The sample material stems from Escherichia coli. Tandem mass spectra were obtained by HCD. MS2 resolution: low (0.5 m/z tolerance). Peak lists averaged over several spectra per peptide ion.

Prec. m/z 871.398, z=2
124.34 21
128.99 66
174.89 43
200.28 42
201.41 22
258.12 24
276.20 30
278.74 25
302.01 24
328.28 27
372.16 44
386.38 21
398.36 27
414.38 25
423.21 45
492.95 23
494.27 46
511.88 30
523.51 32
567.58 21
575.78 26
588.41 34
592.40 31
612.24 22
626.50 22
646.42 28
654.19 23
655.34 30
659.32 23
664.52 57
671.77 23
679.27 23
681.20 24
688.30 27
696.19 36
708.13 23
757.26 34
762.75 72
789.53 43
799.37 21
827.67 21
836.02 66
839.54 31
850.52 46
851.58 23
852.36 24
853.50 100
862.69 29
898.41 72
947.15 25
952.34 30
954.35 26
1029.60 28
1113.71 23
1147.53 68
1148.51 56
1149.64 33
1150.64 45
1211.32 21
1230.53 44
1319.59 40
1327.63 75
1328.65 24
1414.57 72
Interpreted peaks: 200.28: b2; 258.12: y2-H2O; 276.20: y2; 328.28: b3; 398.36: b4-NH3; 423.21: y3; 494.27: y4; 626.50: b6; 655.34: y12-H2O²⁺; 664.52: y12²⁺; 679.27: y6-NH3; 708.13: y13²⁺; 836.02: y15²⁺; 862.69: precursor-H2O²⁺; 898.41: y8; 1230.53: y11; 1319.59: b13; 1327.63: y12; 1328.65: y12 M+1; 1414.57: y13
Shortlist:
- AKQSPNSMSDMAAFEK, 0.99
Chemical formula: C72H116N20O26S2
Calculated mass: 1740.7811 Da